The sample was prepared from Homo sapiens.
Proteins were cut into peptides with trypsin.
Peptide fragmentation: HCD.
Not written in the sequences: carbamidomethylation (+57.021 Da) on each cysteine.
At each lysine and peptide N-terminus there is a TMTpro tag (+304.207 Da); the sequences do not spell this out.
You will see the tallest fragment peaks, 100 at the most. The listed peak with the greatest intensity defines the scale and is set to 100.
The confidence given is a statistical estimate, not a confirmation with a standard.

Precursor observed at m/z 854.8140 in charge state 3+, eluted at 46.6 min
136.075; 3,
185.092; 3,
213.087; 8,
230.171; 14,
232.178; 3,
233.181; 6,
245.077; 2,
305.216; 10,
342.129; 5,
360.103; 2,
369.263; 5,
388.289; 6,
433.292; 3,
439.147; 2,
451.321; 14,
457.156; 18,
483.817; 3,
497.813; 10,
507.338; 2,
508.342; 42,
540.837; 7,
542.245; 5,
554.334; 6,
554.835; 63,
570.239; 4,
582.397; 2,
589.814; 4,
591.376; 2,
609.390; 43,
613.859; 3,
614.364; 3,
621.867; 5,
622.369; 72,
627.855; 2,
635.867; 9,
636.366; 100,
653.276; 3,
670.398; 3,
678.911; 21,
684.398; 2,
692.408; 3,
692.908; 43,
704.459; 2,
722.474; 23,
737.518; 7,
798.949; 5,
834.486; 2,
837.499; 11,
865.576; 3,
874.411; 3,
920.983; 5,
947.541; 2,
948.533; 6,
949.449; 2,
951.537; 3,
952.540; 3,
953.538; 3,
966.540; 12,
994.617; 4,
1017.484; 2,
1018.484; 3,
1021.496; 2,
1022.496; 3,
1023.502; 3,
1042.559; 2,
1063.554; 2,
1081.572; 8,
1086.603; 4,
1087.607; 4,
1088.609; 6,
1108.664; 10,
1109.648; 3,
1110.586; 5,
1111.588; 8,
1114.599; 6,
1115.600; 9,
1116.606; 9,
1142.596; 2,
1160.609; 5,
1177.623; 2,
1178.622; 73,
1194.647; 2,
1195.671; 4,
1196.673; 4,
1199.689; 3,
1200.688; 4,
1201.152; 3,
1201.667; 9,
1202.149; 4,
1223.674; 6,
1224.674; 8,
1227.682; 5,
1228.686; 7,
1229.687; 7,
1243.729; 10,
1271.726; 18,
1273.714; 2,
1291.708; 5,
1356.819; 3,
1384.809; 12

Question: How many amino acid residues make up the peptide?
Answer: Length: 14 residues.

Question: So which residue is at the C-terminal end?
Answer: K (lysine).

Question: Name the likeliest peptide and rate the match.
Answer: KQENYIPDEDLTGK - 0.99

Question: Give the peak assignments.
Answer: 136.075 = immonium Y, 185.092 = int PD-CO, 213.087 = int PD, 245.077 = int DE, 305.216 = tag ion, 342.129 = int PDE, 360.103 = int DED, 369.263 = b1++, 433.292 = b2++, 451.321 = y1+, 457.156 = int PDED, 497.813 = b3++, 508.342 = y2+, 554.835 = b4++, 570.239 = int PDEDL, 589.814 = y8++, 591.376 = y3-H2O+, 609.390 = y3+, 627.855 = b5-NH3++, 636.366 = b5++, 684.398 = b6-NH3++, 692.908 = b6++, 704.459 = y4-H2O+, 722.474 = y4+, 737.518 = b1+, 798.949 = b8++, 837.499 = y5+, 865.576 = b2+, 920.983 = b10++, 948.533 = y6-H2O+, 966.540 = y6+, 994.617 = b3+, 1063.554 = y7-H2O+, 1081.572 = y7+, 1108.664 = b4+, 1160.609 = y8-H2O+, 1178.622 = y8+, 1243.729 = a5+, 1271.726 = b5+, 1291.708 = y9+, 1356.819 = a6+, 1384.809 = b6+

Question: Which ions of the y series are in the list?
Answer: y1, y2, y3, y4, y5, y6, y7, y8 and y9.